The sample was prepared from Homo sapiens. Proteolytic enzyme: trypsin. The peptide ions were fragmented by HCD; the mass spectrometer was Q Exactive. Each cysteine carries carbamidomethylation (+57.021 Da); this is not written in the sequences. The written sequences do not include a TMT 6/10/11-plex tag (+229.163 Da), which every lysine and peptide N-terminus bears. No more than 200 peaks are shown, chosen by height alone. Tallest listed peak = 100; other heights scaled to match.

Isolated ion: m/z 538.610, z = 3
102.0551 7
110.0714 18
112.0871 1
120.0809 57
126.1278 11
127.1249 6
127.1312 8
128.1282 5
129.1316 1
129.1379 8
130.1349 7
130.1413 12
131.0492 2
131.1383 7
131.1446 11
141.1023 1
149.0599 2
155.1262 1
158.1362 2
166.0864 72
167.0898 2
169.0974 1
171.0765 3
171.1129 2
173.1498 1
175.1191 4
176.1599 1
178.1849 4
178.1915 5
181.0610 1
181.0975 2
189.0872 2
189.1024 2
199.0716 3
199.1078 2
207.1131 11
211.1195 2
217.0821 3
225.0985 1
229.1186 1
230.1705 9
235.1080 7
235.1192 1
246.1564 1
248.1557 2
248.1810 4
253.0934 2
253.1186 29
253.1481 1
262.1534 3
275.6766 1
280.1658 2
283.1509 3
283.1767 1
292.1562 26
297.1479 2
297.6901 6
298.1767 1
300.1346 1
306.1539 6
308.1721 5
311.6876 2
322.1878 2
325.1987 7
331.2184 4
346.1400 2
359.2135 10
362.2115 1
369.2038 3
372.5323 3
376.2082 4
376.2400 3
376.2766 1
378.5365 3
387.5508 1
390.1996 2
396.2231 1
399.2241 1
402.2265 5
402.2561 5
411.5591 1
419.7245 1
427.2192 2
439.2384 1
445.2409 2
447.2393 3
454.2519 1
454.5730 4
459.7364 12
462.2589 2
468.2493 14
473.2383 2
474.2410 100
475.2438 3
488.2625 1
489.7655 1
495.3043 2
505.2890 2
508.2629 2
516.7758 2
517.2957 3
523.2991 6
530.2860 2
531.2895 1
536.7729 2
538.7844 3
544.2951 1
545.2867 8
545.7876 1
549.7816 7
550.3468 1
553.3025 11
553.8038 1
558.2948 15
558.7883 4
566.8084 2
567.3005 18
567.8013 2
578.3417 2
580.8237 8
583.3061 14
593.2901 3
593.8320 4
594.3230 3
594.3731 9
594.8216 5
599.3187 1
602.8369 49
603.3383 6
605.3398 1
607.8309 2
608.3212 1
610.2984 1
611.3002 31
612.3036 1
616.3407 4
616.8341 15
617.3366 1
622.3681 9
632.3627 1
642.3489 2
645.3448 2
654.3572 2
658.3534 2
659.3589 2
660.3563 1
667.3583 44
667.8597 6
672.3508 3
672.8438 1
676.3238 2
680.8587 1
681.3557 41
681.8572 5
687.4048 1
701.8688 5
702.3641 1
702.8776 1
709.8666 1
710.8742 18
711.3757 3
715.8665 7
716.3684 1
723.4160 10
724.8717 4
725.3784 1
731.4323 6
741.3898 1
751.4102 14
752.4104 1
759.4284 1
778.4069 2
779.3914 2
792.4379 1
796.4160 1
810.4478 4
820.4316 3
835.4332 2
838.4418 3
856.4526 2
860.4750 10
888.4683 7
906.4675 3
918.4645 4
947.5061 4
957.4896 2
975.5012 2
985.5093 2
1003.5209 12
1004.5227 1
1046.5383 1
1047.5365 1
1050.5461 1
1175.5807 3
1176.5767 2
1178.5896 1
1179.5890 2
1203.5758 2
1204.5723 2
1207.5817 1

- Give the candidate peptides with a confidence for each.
  * EDHPARPTVESF (firm, 99%)

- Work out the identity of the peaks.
  102.0551 is immonium E; 110.0714 is immonium H; 112.0871 is immonium R-NH3; 120.0809 is immonium F; 126.1278 is tag reporter; 127.1249 is tag reporter; 127.1312 is tag reporter; 128.1282 is tag reporter; 129.1316 is tag reporter; 129.1379 is tag reporter; 130.1349 is tag reporter; 130.1413 is tag reporter; 131.1383 is tag reporter; 131.1446 is tag reporter; 141.1023 is int(PA-CO); 166.0864 is y1; 167.0898 is y1 iso1; 169.0974 is int(PA); 171.1129 is int(PT-CO); 181.0975 is int(PT-H2O); 189.0872 is int(ES-CO); 199.0716 is int(ES-H2O); 199.1078 is int(PT); 217.0821 is int(ES); 225.0985 is int(DH-CO); 229.1186 is int(VE); 230.1705 is cleaved tag; 235.1080 is y2-H2O; 235.1192 is int(HP); 253.0934 is int(DH); 253.1186 is y2; 280.1658 is int(PTV-H2O); 297.1479 is b3-H2O²⁺; 298.1767 is int(PTV); 306.1539 is b3²⁺; 325.1987 is int(PAR); 331.2184 is a1; 359.2135 is b1; 390.1996 is b5²⁺; 427.2192 is int(PTVE); 459.7364 is b6-NH3²⁺; 462.2589 is int(HPAR); 468.2493 is b6²⁺; 474.2410 is b2; 475.2438 is b2 iso1; 508.2629 is b7-NH3²⁺; 516.7758 is b7²⁺; 523.2991 is int(PARPT); 558.2948 is b8-H2O²⁺; 558.7883 is b8-NH3²⁺; 567.3005 is b8²⁺; 567.8013 is b8²⁺ iso1; 583.3061 is a3; 593.2901 is b3-H2O; 607.8309 is b9-H2O²⁺; 608.3212 is b9-NH3²⁺; 611.3002 is b3; 612.3036 is b3 iso1; 616.8341 is b9²⁺; 617.3366 is b9²⁺ iso1; 622.3681 is int(PARPTV); 672.3508 is b10-H2O²⁺; 672.8438 is b10-NH3²⁺; 681.3557 is b10²⁺; 681.8572 is b10²⁺ iso1; 715.8665 is b11-H2O²⁺; 716.3684 is b11-H2O²⁺ iso1; 724.8717 is b11²⁺; 725.3784 is b11²⁺ iso1; 779.3914 is b5; 835.4332 is y7; 906.4675 is y8; 918.4645 is b6-NH3; 985.5093 is y9-H2O; 1003.5209 is y9; 1004.5227 is y9 iso1

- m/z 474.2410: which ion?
  The identity of the m/z 474.2410 peak is b2: the first 2 residues (ED), charge 1+.

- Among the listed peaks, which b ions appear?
  b1, b2, b3, b5, b6, b7, b8, b9, b10 and b11.

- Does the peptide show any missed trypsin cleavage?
  It has none.

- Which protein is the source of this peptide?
  Plectin (PLEC, Q15149), residues 822 to 833.